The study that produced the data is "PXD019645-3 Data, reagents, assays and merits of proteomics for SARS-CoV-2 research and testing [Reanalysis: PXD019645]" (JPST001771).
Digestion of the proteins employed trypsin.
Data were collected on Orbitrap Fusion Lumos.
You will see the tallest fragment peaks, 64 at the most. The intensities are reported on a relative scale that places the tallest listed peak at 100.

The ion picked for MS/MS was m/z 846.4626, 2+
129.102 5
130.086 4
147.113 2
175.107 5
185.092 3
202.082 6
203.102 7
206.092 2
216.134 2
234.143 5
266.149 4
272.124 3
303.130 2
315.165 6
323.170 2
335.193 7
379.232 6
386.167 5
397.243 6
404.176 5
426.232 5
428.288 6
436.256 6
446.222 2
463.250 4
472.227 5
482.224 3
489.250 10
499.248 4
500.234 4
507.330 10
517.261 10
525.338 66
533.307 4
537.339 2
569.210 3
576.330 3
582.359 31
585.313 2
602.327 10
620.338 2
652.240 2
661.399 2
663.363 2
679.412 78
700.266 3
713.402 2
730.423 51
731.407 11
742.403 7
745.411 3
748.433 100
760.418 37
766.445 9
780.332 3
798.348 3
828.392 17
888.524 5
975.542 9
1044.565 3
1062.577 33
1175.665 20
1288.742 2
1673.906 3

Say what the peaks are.
147.113 is y1; 234.143 is y2; 335.193 is y3; 463.250 is y4; 576.330 is y5; 663.363 is y6; 760.418 is y7; 888.524 is y8; 975.542 is y9; 1062.577 is y10; 1175.665 is y11; 1288.742 is y12; 745.411 is y14++; 203.102 is b2; 404.176 is b4; 517.261 is b5; 129.102 is y1-H2O; 130.086 is y1-NH3; 216.134 is y2-H2O; 446.222 is y4-NH3; 742.403 is y7-H2O; 1044.565 is y10-H2O; 185.092 is b2-H2O; 272.124 is b3-H2O; 386.167 is b4-H2O; 499.248 is b5-H2O; 500.234 is b5-NH3; 175.107 is a2; 303.130 is internal-TSN; 315.165 is internal-SNL; 426.232 is internal-PSLQ

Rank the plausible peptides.
* TTSNLLSSKPSLQTSK (near certain, 99%)

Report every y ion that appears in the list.
y1, y2, y3, y4, y5, y6, y7, y8, y9, y10, y11, y12 and y14.

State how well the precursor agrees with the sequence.
The expected m/z is 846.4623, making the error +0.3 ppm.

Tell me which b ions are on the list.
b2, b4 and b5.

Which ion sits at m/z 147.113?
At m/z 147.113: y1, corresponding to the last residue (K), charge 1+.